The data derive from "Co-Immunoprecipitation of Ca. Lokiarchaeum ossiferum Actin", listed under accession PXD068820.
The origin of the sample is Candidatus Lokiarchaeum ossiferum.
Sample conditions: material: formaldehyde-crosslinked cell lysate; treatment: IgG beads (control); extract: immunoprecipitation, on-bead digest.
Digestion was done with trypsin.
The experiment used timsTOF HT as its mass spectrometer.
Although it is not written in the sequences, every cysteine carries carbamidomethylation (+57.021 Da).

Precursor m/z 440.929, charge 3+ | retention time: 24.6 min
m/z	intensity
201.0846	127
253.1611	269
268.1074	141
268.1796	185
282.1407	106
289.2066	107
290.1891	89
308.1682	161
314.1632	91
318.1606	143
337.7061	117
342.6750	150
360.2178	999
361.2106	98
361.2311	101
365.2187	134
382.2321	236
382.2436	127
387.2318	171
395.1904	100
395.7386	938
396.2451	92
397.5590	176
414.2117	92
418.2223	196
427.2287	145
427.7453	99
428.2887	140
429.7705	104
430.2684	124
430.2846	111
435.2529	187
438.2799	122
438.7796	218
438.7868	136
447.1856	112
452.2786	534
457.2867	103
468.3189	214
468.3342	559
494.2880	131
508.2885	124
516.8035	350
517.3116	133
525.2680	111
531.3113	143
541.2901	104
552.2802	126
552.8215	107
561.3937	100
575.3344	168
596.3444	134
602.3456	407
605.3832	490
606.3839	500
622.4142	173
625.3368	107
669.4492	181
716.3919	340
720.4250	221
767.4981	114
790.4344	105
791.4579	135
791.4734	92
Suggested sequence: IRVVHNALEAAK
Confidence: high, 99%
Modifications: none | Monoisotopic mass: 1319.7674 Da | Share of listed intensity explained: 47% | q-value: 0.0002 | Protein's organism: Candidatus Lokiarchaeum | Observed mass: 1319.765 Da | Order taken from the database: I1-V4, A10-K12
Fragment matches:
internal-EA 201.0846
b2-NH3 253.1611
b6^2 360.2178
b7-NH3^2 387.2318
b7^2 395.7386
y4 418.2223
y8^2 427.2287
prec-NH3^3 435.2529
b8^2 452.2786
b4 468.3342
b9-NH3^2 508.2885
b9^2 516.8035
y5 531.3113
y6 602.3456
b5 605.3832
y7 716.3919